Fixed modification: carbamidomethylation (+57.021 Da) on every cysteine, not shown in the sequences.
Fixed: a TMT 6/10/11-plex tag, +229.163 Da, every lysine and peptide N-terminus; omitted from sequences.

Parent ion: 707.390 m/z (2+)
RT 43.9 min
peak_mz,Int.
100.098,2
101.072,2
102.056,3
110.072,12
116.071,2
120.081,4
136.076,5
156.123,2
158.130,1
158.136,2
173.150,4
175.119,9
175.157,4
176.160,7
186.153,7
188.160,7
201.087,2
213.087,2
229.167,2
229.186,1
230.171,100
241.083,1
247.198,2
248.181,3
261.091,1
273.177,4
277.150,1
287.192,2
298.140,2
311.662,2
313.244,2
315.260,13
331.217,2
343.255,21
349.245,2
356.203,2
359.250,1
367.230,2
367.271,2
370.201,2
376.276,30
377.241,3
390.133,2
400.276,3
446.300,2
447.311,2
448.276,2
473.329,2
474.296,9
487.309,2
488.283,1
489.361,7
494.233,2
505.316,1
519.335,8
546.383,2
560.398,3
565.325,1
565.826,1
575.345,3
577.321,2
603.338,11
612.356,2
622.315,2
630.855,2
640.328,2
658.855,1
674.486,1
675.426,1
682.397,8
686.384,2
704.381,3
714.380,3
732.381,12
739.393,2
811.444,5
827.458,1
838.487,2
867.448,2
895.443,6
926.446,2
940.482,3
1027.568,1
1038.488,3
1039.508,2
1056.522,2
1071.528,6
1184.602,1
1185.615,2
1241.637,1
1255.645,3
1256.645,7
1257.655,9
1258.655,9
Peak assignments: 102.06 (imm(E)); 136.08 (imm(Y)); 230.17 (cleaved tag); 315.26 (a1); 343.26 (b1); 359.25 (y1-NH3); 376.28 (y1); 390.13 (internal-MEE); 446.30 (a2); 474.30 (b2); 519.34 (y2); 575.35 (a3); 603.34 (b3); 682.40 (y3); 704.38 (a4); 732.38 (b4); 811.44 (y4); 867.45 (a5); 895.44 (b5); 940.48 (y5); 1071.53 (y6)
Shortlist:
  LMEEYE[Methyl]K (confidence 90%)
Mods: methylation on E6
Calculated monoisotopic mass: 1412.7627 Da
Matched intensity: 55%
Cleavages seen: 6 of 6
Protein: Alpha-actinin-3 (Actn3, O88990)
Residues: 288-294
Residues the ladder does not order: none

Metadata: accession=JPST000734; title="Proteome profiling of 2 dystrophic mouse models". Origin (species): Mus musculus. Recorded for this sample: strain: C57BL/6 background; material: tibialis anterior muscle; health: mixed: healthy and Duchenne muscular dystrophy models; time: 16 weeks of age; multiplexed genotypes: wild type, mdx, mdx52 (3 mice each); fraction: IEF fraction 54. Enzyme: trypsin. How were the spectra acquired? On Q Exactive, using HCD.